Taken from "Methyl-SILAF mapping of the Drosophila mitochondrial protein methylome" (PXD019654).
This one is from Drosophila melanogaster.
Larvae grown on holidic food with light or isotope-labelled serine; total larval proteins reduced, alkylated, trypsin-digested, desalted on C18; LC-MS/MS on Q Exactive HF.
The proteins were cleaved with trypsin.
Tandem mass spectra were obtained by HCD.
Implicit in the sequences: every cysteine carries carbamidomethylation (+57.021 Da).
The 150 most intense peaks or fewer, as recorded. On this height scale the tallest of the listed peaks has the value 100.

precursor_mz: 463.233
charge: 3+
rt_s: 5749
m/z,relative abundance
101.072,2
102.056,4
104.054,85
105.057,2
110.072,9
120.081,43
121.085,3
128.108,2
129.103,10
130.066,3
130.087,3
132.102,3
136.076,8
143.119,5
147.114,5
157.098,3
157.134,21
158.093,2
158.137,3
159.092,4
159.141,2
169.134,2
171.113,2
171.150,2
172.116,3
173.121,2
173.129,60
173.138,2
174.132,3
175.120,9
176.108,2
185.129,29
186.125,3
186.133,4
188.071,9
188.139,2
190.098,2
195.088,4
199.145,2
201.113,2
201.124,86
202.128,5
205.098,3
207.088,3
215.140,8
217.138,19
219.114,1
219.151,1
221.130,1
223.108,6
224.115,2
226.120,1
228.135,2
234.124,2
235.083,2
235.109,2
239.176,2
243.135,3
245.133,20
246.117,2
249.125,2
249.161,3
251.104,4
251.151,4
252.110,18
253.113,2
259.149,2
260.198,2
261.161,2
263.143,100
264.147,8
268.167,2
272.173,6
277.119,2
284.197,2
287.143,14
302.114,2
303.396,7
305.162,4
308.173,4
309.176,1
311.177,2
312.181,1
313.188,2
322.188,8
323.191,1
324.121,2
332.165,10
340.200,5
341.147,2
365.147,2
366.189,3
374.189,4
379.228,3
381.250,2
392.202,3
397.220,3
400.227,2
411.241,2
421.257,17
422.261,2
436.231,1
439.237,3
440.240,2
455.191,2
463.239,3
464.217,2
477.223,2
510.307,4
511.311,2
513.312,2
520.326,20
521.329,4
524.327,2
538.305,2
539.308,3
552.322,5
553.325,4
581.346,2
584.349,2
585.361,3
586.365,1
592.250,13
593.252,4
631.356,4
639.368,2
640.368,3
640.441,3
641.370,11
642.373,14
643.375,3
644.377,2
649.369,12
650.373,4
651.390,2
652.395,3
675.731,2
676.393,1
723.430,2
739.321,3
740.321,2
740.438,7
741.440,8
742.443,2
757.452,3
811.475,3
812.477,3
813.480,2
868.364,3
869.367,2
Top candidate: HNPQDFEVVFR
Estimated probability: 0.99
Modifications: none | Bond coverage: 8 of 10 | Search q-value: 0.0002 | Observed mass: 1386.677 Da
Explained peaks:
101.072 → imm Q
102.056 → imm E
110.072 → imm H
120.081 → imm F
121.085 → imm F isotope
158.093 → y1-NH3
175.120 → y1
224.115 → a2
235.083 → b2-NH3
252.110 → b2
253.113 → b2 isotope
305.162 → y2-NH3
322.188 → y2
323.191 → y2 isotope
421.257 → y3
422.261 → y3 isotope
477.223 → b4
520.326 → y4
521.329 → y4 isotope
592.250 → b5
593.252 → b5 isotope
631.356 → y5-H2O
649.369 → y5
650.373 → y5 isotope
739.321 → b6
740.321 → b6 isotope
868.364 → b7
869.367 → b7 isotope